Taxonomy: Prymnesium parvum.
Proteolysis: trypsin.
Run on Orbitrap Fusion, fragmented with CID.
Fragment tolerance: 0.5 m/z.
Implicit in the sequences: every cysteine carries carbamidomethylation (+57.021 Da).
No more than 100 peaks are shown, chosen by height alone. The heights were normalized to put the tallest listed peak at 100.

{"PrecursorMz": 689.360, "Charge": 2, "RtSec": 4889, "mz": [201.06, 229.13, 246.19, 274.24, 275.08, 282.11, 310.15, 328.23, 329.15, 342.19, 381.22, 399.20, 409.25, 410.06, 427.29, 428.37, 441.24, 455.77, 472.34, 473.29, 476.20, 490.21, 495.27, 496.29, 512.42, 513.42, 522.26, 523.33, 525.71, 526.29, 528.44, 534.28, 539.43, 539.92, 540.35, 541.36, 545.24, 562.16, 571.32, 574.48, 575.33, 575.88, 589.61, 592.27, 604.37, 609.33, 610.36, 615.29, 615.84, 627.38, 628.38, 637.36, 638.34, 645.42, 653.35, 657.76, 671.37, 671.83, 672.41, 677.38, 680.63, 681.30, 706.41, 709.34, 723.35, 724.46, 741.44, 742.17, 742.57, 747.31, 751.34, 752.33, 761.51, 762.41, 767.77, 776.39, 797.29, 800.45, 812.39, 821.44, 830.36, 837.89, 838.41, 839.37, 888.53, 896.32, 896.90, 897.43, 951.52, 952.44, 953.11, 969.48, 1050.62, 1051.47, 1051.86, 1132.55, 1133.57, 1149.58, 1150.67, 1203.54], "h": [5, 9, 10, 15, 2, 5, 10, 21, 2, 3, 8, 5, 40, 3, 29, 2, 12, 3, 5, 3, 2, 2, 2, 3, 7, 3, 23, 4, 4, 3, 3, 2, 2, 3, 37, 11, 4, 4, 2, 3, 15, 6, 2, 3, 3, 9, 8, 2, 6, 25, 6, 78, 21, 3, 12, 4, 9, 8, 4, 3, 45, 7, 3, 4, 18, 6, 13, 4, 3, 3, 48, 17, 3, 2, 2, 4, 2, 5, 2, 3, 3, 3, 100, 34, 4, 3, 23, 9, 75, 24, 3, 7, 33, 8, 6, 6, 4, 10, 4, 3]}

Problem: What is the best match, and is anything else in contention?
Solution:
1) EVVVLSNPMYAR: near certain

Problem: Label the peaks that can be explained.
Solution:
* 201.06 = a2+
* 229.13 = b2+
* 246.19 = y2+
* 310.15 = b3-H2O+
* 328.23 = b3+
* 399.20 = a4+
* 409.25 = y3+
* 410.06 = y3+ isotope
* 427.29 = b4+
* 428.37 = b4+ isotope
* 512.42 = a5+
* 522.26 = y4-H2O+ or b5-H2O+
* 540.35 = b5+ or y4+
* 575.33 = y10++
* 609.33 = b6-H2O+
* 627.38 = b6+
* 628.38 = b6+ isotope
* 637.36 = y5+
* 638.34 = y5+ isotope
* 680.63 = precursor-H2O++
* 723.35 = b7-H2O+
* 741.44 = b7+
* 751.34 = y6+
* 752.33 = y6+ isotope
* 838.41 = y7+
* 839.37 = y7+ isotope
* 951.52 = y8+
* 952.44 = y8+ isotope
* 969.48 = b9+
* 1050.62 = y9+
* 1051.47 = y9+ isotope
* 1132.55 = b10+
* 1133.57 = b10+ isotope
* 1149.58 = y10+
* 1150.67 = y10+ isotope
* 1203.54 = b11+

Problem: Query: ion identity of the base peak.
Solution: Ion y7+ is the peak at m/z 838.41: the last 7 residues (SNPMYAR), charge 1+.